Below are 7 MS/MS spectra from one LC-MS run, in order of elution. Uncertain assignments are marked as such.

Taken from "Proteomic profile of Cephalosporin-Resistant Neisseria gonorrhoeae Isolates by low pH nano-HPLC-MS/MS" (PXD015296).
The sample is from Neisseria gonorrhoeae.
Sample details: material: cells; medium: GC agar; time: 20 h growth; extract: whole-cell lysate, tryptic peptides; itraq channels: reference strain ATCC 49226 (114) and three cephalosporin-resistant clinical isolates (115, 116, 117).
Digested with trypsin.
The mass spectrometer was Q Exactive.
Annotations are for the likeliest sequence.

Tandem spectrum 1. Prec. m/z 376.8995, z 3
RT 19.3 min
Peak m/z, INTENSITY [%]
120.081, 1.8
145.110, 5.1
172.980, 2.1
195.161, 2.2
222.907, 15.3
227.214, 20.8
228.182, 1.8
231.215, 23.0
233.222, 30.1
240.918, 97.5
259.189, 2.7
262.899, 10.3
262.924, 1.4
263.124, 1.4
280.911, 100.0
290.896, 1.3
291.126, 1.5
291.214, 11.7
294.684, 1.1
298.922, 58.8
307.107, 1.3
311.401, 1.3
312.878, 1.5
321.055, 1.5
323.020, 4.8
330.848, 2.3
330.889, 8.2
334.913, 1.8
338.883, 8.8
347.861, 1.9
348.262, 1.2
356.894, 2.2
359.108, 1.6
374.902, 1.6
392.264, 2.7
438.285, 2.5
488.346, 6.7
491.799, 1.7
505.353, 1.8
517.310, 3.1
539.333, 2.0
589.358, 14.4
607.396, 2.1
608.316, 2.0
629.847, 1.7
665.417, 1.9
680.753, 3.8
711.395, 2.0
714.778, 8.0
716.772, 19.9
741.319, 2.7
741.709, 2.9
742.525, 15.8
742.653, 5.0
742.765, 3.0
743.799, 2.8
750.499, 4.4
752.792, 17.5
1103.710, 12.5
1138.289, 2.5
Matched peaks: none
Leading candidate: no confident match

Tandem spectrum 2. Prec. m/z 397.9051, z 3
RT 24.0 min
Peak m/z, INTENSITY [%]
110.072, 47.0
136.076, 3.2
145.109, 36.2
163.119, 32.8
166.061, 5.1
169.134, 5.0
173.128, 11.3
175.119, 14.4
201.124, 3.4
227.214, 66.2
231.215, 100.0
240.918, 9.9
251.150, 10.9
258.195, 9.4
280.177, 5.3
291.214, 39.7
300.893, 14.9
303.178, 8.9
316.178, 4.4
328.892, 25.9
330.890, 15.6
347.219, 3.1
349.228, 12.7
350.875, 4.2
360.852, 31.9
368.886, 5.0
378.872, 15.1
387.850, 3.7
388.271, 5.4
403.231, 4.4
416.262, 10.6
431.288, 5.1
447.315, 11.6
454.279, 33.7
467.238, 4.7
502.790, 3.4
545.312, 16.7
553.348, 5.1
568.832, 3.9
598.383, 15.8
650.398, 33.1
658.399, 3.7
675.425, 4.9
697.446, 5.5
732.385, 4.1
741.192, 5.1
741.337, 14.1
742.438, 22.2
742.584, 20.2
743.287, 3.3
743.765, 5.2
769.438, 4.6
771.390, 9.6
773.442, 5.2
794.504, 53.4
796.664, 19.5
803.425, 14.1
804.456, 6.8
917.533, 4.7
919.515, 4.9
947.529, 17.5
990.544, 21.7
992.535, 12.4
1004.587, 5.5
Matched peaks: none
Leading candidate: unknown

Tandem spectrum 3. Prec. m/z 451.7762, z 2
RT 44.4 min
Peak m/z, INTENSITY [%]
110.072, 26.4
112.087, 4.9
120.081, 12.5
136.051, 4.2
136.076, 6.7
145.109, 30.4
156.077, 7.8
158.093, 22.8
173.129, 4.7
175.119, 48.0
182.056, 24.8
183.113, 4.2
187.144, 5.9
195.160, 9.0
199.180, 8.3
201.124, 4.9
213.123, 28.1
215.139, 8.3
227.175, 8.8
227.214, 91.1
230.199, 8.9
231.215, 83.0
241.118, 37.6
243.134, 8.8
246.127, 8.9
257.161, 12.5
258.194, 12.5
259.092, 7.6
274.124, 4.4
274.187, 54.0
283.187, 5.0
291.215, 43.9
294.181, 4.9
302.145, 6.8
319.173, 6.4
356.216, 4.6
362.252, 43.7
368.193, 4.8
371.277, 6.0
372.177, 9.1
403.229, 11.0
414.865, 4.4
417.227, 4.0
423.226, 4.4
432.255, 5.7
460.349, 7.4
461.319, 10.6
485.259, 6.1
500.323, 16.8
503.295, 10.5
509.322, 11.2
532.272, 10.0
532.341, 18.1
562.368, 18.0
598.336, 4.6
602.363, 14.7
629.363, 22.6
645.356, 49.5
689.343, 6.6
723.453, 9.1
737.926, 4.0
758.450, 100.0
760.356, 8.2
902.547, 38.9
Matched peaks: none
Leading candidate: unidentified

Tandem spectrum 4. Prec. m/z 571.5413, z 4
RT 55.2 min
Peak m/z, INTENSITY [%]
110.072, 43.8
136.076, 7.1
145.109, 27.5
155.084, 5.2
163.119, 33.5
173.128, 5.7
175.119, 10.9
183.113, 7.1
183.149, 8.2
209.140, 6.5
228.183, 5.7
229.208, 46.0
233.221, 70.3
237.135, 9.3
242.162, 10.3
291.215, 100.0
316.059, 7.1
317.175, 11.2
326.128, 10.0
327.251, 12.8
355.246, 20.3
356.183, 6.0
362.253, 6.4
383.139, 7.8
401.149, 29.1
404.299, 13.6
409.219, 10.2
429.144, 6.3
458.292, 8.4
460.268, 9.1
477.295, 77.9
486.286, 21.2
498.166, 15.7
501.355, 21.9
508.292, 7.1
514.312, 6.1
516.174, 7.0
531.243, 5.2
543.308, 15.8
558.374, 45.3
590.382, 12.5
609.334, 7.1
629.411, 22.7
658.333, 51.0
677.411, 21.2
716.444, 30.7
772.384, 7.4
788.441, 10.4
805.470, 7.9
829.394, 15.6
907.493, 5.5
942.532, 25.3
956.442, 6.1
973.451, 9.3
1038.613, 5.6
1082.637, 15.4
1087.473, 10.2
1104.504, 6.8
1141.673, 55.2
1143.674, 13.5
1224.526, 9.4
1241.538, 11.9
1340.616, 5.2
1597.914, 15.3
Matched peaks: none
Leading candidate: none found

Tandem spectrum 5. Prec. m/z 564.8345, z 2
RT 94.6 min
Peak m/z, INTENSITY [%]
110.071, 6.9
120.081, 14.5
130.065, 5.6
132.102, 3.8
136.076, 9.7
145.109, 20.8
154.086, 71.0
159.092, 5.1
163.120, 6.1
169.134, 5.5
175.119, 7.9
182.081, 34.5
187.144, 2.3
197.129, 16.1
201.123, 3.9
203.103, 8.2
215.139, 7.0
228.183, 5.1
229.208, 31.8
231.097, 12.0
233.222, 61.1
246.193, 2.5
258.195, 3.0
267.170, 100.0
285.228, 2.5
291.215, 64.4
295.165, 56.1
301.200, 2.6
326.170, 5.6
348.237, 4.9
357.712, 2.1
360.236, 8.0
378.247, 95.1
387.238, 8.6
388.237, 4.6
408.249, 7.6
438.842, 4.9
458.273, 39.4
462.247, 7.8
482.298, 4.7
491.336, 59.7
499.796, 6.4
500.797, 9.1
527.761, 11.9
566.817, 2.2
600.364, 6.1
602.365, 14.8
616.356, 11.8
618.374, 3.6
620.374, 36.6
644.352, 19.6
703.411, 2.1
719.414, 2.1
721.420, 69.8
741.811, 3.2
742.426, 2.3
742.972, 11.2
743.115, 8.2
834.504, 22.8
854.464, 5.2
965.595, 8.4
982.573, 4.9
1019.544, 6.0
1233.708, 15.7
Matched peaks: none
Leading candidate: not identified

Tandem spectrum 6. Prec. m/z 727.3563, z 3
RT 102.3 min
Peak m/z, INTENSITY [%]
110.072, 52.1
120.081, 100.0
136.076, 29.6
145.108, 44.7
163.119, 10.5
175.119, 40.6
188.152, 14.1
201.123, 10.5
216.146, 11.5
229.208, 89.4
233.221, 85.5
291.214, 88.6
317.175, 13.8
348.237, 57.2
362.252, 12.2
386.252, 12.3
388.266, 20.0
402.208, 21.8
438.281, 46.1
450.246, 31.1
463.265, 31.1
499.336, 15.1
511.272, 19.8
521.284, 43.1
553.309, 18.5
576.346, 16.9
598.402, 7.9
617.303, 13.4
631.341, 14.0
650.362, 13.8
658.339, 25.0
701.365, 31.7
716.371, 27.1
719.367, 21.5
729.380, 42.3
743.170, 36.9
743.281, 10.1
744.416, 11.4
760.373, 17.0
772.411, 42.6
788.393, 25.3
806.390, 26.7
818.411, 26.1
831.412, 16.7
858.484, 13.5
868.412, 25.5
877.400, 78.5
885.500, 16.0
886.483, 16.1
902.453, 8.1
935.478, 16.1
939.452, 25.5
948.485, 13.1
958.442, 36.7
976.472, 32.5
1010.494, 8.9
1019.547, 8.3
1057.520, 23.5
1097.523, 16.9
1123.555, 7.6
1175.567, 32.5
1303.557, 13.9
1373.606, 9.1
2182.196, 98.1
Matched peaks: none
Leading candidate: unidentified

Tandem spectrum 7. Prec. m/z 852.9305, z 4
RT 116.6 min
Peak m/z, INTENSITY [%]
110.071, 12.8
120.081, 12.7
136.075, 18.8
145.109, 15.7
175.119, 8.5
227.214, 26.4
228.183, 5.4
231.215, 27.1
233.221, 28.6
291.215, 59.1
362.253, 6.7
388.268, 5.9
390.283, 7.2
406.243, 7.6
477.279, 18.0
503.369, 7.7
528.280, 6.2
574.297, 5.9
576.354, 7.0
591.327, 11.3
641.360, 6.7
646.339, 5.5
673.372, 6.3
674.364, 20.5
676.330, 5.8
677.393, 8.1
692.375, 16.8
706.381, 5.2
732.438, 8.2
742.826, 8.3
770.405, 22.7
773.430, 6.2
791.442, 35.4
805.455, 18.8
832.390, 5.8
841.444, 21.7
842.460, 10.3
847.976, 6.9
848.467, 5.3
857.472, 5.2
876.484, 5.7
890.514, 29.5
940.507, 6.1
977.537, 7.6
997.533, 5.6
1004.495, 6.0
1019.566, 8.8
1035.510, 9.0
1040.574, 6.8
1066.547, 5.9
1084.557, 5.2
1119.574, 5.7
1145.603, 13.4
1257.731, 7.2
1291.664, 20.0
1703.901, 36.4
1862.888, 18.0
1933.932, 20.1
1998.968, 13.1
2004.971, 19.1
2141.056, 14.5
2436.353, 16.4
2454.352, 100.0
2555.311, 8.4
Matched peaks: none
Leading candidate: not identified